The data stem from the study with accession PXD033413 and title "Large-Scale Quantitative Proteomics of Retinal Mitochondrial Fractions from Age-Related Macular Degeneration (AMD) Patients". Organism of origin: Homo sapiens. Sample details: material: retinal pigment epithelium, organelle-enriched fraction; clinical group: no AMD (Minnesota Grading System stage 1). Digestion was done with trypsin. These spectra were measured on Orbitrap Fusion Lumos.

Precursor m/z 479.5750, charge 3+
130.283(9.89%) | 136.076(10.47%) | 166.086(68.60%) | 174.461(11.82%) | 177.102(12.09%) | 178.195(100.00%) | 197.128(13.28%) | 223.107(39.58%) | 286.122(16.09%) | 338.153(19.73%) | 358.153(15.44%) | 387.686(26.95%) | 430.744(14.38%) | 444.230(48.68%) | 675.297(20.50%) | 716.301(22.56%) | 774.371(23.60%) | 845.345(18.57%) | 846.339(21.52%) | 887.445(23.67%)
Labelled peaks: 166.086 = y1, 223.107 = y2, 675.297 = b5, 338.153 = b5++, 774.371 = b6, 387.686 = b6++, 887.445 = b7, 444.230 = b7++, 197.128 = int VP, 286.122 = int PMG
Suggested sequence: DHWVHVLVPMGF - 90%
Elemental formula: C69H97N17O15S | Calculated monoisotopic mass: 1435.7071 Da | Precursor mass error: -2.7 ppm | Share of listed intensity explained: 56% | Protein: NADH dehydrogenase [ubiquinone] 1 beta subcomplex subunit 1 (NDUFB1, O75438) | Residues: 10-21 | Observed mass: 1435.703 Da | Cleavage: one end was not made by the enzyme | Residues whose order the peaks leave open: D1-H5, V8-M10